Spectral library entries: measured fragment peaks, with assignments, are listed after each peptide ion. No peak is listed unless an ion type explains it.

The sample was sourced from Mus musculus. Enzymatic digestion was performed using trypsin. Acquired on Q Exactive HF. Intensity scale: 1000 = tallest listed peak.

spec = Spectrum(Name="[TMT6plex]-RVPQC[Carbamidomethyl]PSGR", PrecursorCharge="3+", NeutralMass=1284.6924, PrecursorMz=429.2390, ions=[(133.043,122,"C(cam) immonium"),(158.092,217,"y1-17"),(175.119,476,"y1"),(193.639,115,"b1^2"),(230.170,1000,"intact tag"),(319.172,82,"y3"),(416.225,275,"y4"),(468.313,379,"b2-17"),(576.255,94,"y5"),(801.367,89,"y7")])
Probability correct: 99%

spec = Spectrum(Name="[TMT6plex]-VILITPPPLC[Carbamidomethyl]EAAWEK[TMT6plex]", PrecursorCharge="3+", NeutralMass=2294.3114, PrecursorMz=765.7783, ions=[(133.043,88,"C(cam) immonium"),(159.092,92,"W immonium"),(167.118,67,"int. PP-28"),(183.149,110,"int. PL-28"),(195.113,115,"int. PP"),(211.144,63,"int. PL"),(230.170,616,"intact tag"),(262.086,57,"int. C[Carbamidomethyl]E-28"),(290.081,121,"int. C[Carbamidomethyl]E"),(301.244,188,"a1"),(308.197,86,"int. PPL"),(329.238,470,"b1"),(361.118,142,"int. C[Carbamidomethyl]EA"),(376.277,557,"y1"),(405.250,182,"int. PPPL"),(414.328,90,"a2"),(442.323,712,"b2"),(468.227,56,"int. PPLC[Carbamidomethyl]"),(487.307,62,"y2-18"),(505.318,496,"y2"),(527.412,68,"a3"),(555.407,1000,"b3"),(597.270,69,"int. PPLC[Carbamidomethyl]E"),(640.495,54,"a4"),(668.491,536,"b4"),(691.398,412,"y3"),(694.324,65,"int. PPPLC[Carbamidomethyl]E"),(715.372,83,"y10^2"),(751.528,497,"b5-18"),(762.435,215,"y4"),(769.538,573,"b5"),(833.471,147,"y5")])
Probability correct: 99%